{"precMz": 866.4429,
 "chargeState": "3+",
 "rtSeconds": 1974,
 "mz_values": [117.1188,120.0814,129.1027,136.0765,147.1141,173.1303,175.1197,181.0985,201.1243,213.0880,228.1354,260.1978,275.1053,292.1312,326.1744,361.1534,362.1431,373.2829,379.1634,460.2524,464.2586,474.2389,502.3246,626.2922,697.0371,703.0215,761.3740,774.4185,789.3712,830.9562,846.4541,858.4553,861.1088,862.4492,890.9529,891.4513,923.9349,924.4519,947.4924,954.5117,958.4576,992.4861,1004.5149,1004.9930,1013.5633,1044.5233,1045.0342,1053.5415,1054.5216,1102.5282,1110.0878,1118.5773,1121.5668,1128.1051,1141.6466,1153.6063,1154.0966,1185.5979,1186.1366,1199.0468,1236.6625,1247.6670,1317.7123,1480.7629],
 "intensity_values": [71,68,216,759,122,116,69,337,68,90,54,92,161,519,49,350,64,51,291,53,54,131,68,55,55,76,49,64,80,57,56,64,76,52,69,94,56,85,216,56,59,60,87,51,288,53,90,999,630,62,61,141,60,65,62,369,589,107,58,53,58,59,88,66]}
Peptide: YQSLPDLGGWYAKNTGNTEELLK 99%
PTMs: none
Elemental formula: C117H177N29O38
Theoretical neutral mass: 2596.2809 Da
Share of listed intensity explained: 62%
Backbone bonds with an ion: 16 of 22
Protein's organism: Acididesulfobacillus acetoxydans
Measured neutral mass: 2596.307 Da
Residues whose order the peaks leave open: Y1-Q2, G9-W10, A12-K13, T15-G16, N17-E19
Fragment matches: {"y1": 147.1141, "y2": 260.1978, "y3": 373.2829, "y4": 502.3246, "y7": 846.4541, "y9": 1004.5149, "y10": 1118.5773, "y12": 1317.7123, "y13": 1480.7629, "y15++": 862.4492, "y16++": 890.9529, "y17++": 947.4924, "y18++": 1004.9930, "y19++": 1053.5415, "y20++": 1110.0878, "y21++": 1153.6063, "b2": 292.1312, "b3": 379.1634, "y1-H2O": 129.1027, "y19-H2O++": 1044.5233, "y19-NH3++": 1045.0342, "b2-NH3": 275.1053, "b3-H2O": 361.1534, "b3-NH3": 362.1431, "b4-H2O": 474.2389, "b17-H2O++": 924.4519, "internal SL-CO": 173.1303, "internal SL": 201.1243, "internal PD": 213.0880, "internal LGG": 228.1354, "internal LPD": 326.1744, "immonium Y": 136.0765, "y16++ iso1": 891.4513}

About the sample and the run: Species sampled: Acididesulfobacillus acetoxydans. The digest was prepared with trypsin. The measurements used Orbitrap Exploris 480 as the mass spectrometer and HCD for fragmentation.